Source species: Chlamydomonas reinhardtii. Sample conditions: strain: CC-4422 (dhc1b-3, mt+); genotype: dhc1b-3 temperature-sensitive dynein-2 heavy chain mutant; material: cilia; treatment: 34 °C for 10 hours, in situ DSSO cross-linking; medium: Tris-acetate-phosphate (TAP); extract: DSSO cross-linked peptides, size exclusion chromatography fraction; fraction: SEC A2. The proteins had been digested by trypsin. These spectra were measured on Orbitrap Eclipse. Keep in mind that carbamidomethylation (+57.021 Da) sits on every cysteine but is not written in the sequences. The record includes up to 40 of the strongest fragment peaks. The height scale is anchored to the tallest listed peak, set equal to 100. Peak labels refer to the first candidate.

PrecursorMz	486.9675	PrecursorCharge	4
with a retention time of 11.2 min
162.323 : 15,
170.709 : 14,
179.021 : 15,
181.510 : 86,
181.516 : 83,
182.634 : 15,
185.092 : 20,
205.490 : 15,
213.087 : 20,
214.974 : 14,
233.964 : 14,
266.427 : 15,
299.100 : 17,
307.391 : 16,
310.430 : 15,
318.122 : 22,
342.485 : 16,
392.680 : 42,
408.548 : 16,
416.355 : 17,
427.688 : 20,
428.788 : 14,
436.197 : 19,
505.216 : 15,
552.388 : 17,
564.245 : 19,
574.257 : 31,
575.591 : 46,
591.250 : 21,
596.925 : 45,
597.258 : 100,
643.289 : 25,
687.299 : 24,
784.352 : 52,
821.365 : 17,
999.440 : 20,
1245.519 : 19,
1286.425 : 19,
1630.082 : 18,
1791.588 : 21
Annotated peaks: y3 +CTR = 436.197, y5 +NH = 687.299, y6 +P = 784.352, y6^2 = 392.680, y8 +SQ = 999.440, y13^2 = 821.365, y14^3 +M[+15.9949] = 596.925
Shortlist:
1. GVM[+15.9949]ETQHFSQPNHCTR: 0.90
Error: +2.2 ppm
Explained intensity: 21%
Organism: Chlamydomonas reinhardtii
Precursor neutral mass: 1943.841 Da
Residues the ladder does not order: G1-V2, E4-F8, S9-Q10, N12-H13, C14-R16